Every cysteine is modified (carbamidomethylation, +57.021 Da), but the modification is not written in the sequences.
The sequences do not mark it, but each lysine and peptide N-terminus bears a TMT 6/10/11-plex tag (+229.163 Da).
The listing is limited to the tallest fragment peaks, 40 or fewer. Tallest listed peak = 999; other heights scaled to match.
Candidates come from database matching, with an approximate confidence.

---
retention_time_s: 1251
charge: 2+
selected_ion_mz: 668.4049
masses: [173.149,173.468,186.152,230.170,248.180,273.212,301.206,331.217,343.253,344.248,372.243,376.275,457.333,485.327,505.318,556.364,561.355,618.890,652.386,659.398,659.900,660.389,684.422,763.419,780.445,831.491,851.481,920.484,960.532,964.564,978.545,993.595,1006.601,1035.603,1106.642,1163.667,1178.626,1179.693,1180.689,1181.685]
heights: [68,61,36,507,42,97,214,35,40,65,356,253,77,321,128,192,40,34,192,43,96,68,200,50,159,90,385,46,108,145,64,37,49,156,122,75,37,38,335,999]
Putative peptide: AAIAQFEK (99%)
Intensity explained: 62%
From protein: Short chain dehydrogenase-like protein (CTHT_0014840, G0S1U4)
Order not shown by the fragments: none
Explained peaks: tag ion = 230.17; a(1) = 273.21; b(1) = 301.21; a(2) = 344.25; b(2) = 372.24; y(1) = 376.28; a(3) = 457.33; b(3) = 485.33; y(2) = 505.32; b(4) = 556.36; y(3) = 652.39; precursor-18^2 = 659.40; b(5) = 684.42; y(4)-17 = 763.42; y(4) = 780.45; b(6) = 831.49; y(5) = 851.48; b(7) = 960.53; y(6) = 964.56; y(7) = 1035.60

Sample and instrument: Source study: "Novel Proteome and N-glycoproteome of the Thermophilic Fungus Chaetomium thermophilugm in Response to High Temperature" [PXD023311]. The biological source of the sample is Thermochaetoides thermophila. Experimental condition: strain: CGMCC 3.17990; material: mycelium; medium: CCM medium; time: 3 days growth; temperature: 30, 50 and 55 °C mixed in one TMT set; fraction: 9. Peptides were generated by digestion with trypsin. Fragmentation: HCD; instrument: Q Exactive Plus.